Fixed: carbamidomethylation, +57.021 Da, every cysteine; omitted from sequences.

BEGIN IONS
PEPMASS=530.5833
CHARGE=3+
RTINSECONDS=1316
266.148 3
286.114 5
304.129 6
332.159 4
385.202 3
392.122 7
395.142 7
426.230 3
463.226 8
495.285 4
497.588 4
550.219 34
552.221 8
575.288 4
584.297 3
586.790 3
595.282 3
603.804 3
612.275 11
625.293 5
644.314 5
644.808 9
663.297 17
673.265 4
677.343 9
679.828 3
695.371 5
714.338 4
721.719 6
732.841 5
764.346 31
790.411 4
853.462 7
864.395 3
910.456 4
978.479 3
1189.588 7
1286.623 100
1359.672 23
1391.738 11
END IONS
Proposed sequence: TMAPPNTITIPCHH
Estimated probability: 0.90
PTMs: only the fixed ones; Molecular formula: C68H108N20O20S2; Share of listed intensity explained: 58%; Backbone bonds with an ion: 6 of 13; Peptide ends: one end was not made by the enzyme; Residues the ladder does not order: T1-A3, P5-N6, T7-I8, P11-H14
Peak labels:
m/z 1286.62: y11+
m/z 550.22: y4+
m/z 764.35: y6+
m/z 663.30: y5+
m/z 612.28: b6+
m/z 1189.59: y10+
m/z 304.13: b3+
m/z 332.16: y5++
m/z 595.28: y10++
m/z 978.48: y8+
m/z 266.15: int(APP)
m/z 426.23: int(PNTI)
m/z 586.79: y10-NH3++

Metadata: Sample source (organism): Periconia digitata. Recorded for this sample: strain: Y3 (CNCM I-4278); material: mycelium. Enzyme: trypsin. MS instrument: timsTOF Pro.